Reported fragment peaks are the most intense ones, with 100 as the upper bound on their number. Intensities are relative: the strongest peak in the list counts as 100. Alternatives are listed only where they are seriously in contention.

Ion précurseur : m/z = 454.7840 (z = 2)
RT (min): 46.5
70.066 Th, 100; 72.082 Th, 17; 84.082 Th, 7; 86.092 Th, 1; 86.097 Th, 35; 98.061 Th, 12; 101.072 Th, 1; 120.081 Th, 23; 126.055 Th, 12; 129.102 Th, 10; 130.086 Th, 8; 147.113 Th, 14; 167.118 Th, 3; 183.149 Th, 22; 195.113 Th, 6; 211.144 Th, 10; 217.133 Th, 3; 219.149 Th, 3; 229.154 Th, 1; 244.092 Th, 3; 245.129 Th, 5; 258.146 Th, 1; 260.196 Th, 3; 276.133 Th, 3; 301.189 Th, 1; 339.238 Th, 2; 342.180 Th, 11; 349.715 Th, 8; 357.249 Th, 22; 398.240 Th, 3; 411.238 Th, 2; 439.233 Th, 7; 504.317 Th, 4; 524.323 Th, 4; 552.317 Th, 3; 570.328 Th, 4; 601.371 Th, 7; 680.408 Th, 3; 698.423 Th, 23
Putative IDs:
- LPPPFPLK (99%)
Error: +0.4 ppm
Share of listed intensity explained: 85%
Bond coverage: 7 of 7
Observed mass: 907.553 Da
What each peak is:
| m/z | ion |
|---|---|
| 70.066 | imm P |
| 84.082 | imm K-NH3 |
| 86.097 | imm L/I |
| 120.081 | imm F |
| 129.102 | y1-H2O |
| 130.086 | y1-NH3 |
| 147.113 | y1 |
| 167.118 | internal-PP-CO |
| 183.149 | a2 |
| 195.113 | internal-PP |
| 211.144 | b2 |
| 217.133 | internal-PF-CO |
| 245.129 | internal-PF |
| 260.196 | y2 |
| 301.189 | y5++ |
| 339.238 | y3-H2O |
| 342.180 | internal-PPF |
| 349.715 | y6++ |
| 357.249 | y3 |
| 398.240 | y7++ |
| 439.233 | internal-PPPF |
| 504.317 | y4 |
| 524.323 | a5 |
| 552.317 | b5 |
| 601.371 | y5 |
| 698.423 | y6 |

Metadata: Source species: Homo sapiens. Conditions of this sample: material: skin, inner arm (sun-protected); extract: cellular fraction (NaCl/CHAPS). Cleavage enzyme: trypsin. The experiment used LTQ Orbitrap Velos as its mass spectrometer.